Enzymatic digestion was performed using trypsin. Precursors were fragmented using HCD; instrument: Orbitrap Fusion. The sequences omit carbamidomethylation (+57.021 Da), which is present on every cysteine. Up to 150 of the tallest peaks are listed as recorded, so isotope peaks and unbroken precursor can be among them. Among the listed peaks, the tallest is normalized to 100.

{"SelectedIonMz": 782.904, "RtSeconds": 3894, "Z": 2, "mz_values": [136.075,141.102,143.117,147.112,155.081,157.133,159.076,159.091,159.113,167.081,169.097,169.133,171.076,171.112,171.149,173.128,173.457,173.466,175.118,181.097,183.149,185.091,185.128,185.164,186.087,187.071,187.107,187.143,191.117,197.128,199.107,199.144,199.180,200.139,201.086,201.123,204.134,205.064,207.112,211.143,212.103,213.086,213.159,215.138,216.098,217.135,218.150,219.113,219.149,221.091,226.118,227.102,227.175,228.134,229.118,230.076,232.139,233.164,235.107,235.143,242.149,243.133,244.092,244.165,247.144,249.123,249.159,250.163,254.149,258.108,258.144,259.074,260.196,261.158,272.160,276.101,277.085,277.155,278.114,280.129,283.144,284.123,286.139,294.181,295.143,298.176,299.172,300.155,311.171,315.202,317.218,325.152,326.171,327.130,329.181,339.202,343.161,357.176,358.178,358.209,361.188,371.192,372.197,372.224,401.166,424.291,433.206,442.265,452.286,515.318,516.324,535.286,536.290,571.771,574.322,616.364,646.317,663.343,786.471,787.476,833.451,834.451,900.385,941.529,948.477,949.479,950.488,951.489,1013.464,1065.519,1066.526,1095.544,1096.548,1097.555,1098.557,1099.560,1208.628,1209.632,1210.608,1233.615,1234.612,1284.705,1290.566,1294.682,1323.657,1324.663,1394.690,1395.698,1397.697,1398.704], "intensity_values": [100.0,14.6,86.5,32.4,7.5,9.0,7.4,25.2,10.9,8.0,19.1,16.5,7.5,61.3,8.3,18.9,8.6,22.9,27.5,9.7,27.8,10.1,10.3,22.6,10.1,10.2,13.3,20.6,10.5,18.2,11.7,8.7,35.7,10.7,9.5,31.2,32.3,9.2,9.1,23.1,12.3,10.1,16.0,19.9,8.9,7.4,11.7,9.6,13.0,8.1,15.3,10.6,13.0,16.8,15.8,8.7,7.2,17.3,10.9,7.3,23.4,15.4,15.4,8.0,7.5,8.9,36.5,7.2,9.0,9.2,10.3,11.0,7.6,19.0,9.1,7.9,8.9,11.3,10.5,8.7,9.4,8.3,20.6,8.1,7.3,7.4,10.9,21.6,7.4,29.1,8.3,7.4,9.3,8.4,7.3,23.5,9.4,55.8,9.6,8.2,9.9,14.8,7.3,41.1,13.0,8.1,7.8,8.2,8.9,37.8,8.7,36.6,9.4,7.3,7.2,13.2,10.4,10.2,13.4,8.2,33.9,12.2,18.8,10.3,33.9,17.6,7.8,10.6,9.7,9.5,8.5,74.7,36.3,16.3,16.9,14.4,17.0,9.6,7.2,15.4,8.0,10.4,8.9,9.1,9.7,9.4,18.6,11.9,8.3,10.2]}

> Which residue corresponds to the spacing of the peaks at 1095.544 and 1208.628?
The difference is 113.084, which corresponds to leucine or isoleucine (L/I), residue mass 113.084.

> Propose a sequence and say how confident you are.
AVADIFDGLQYGPAK [0.99]

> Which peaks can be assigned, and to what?
136.075 = imm(Y) | 143.117 = a2 | 147.112 = y1 | 171.112 = b2 | 200.139 = y2-H2O | 201.123 = y2-NH3 | 218.150 = y2 | 226.118 = internal GPA | 242.149 = b3 | 286.139 = internal VAD | 298.176 = y3-NH3 | 299.172 = internal GLQ | 300.155 = internal ADI | 315.202 = y3 | 329.181 = a4 | 357.176 = b4 | 358.178 = b4 isotope | 372.224 = y4 | 433.206 = internal IFDG | 535.286 = y5 | 536.290 = y5 isotope | 646.317 = y6-NH3 | 663.343 = y6 | 833.451 = y8 | 834.451 = y8 isotope | 948.477 = y9 | 949.479 = y9 isotope | 950.488 = y9 2nd isotope | 1095.544 = y10 | 1096.548 = y10 isotope | 1097.555 = y10 2nd isotope | 1098.557 = y10 3rd isotope | 1208.628 = y11 | 1209.632 = y11 isotope | 1323.657 = y12 | 1324.663 = y12 isotope | 1394.690 = y13 | 1395.698 = y13 isotope